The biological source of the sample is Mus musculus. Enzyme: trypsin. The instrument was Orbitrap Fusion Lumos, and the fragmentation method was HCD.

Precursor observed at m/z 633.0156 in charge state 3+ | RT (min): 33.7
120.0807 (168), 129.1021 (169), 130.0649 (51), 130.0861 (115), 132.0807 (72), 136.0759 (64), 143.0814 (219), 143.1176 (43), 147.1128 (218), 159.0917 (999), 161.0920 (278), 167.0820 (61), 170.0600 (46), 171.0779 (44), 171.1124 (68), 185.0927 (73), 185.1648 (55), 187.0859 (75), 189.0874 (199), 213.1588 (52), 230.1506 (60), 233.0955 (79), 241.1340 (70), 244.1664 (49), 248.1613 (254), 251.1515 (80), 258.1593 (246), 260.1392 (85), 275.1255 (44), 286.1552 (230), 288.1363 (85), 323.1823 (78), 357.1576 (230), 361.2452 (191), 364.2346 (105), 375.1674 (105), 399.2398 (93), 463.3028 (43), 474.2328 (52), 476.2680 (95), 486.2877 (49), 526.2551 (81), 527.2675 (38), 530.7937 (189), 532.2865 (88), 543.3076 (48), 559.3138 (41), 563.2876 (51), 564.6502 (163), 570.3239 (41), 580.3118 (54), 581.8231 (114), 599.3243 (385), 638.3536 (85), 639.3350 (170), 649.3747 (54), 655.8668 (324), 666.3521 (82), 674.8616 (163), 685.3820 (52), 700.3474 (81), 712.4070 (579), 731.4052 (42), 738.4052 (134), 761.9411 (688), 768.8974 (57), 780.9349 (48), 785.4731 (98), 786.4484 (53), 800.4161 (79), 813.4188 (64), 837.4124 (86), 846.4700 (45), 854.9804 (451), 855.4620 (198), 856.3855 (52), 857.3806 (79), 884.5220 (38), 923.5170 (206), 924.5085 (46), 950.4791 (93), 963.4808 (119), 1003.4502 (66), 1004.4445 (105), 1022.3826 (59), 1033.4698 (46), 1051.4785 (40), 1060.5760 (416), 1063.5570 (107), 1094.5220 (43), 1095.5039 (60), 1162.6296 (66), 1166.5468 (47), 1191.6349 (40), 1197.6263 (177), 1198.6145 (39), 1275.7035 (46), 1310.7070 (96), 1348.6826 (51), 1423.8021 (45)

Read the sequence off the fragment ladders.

The neutral mass of the precursor (m/z 633.0156, 3+) is 1896.025 Da.

From the C-terminus, the y series, with water plus one proton (19.018) as its origin:
y1 147.1128: +128.0950 = K
y2 248.1613: +101.0485 = T
y3 361.2452: +113.0839 = L/I
y4 476.2680: +115.0228 = D
y5 639.3350: +163.0670 = Y
y6 738.4052: +99.0702 = V
y7 923.5170: +185.1118 = K(+57.02)
y8 1060.5760: +137.0590 = H
y9 1197.6263: +137.0503 = H
y10 1310.7070: +113.0807 = L/I
y11 1423.8021: +113.0951 = L/I
From the last y ion up to MH+: 473.23 = a stretch that the mass alone does not identify

b-ion ladder, read starting at the N-terminus, from a single proton (1.007):
b2 189.0874: +188.0801 = possibly G + M, or S + T (order not shown)
b3 375.1674: +186.0800 = W
b4 474.2328: +99.0654 = V

Together the steps give (188.0801 Da)WVLLHHK(+57.02)VYDLTK, with each open stretch written as its mass. I and L are not distinguished.

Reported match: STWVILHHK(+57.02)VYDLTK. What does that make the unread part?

Gap 188.0801 -> ST (188.080)
The peptide's calculated mass is 1896.026 Da.

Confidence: highly likely, 90%
Fragment annotation:
129.10 y1-H2O
130.09 y1-NH3
136.08 imm. Y
147.11 y1
159.09 imm. W
161.09 a2
171.08 b2-H2O
185.16 int(VI-CO)
189.09 b2
213.16 int(VI)
230.15 y2-H2O
248.16 y2
251.15 int(LH)
258.16 int(WV-CO)
260.14 int(TW-CO)
275.13 int(HH)
286.16 int(WV)
288.14 int(TW)
323.18 int(HK(+57.02))
357.16 b3-H2O
361.25 y3
364.23 int(ILH)
375.17 b3
399.24 int(WVI)
463.30 int(VILH)
474.23 b4
476.27 y4
530.79 y8 2+
559.31 int(HHK(+57.02)V)
570.32 y13 3+
580.31 b9 2+
599.32 y9 2+
639.34 y5
655.87 y10 2+
712.41 y11 2+
738.41 y6
761.94 y12 2+
768.90 b12 2+
846.47 y13-NH3 2+
854.98 y13 2+
923.52 y7
1060.58 y8
1197.63 y9
1310.71 y10
1423.80 y11